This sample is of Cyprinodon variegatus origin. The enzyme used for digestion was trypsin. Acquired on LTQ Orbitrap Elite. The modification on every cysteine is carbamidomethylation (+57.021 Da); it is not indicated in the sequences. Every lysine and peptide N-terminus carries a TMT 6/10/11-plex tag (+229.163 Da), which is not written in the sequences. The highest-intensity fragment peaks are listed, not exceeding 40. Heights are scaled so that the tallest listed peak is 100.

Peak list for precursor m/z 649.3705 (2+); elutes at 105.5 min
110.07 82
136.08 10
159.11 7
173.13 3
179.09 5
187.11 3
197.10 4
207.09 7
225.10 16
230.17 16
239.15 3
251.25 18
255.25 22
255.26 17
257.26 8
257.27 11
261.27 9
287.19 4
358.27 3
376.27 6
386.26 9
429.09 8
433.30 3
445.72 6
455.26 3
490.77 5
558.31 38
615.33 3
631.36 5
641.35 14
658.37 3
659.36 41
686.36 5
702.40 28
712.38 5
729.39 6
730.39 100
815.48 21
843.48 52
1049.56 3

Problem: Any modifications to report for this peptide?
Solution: No, none.

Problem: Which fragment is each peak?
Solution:
* 110.07 = immonium H
* 159.11 = int(SV-CO)
* 187.11 = int(SV)
* 197.10 = int(HS-CO)
* 207.09 = int(HS-H2O)
* 225.10 = int(HS)
* 230.17 = tag ion
* 287.19 = b1+
* 358.27 = a2+
* 386.26 = b2+
* 455.26 = y4+
* 490.77 = b8++
* 558.31 = b4+
* 631.36 = a5+
* 641.35 = b5-H2O+
* 659.36 = b5+
* 702.40 = a6+
* 712.38 = b6-H2O+
* 730.39 = b6+
* 815.48 = a7+
* 843.48 = b7+
* 1049.56 = b9-H2O+

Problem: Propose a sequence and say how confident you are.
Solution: GVGDTAIHSVL
Chance of being right: 0.99

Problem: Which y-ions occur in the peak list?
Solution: y4.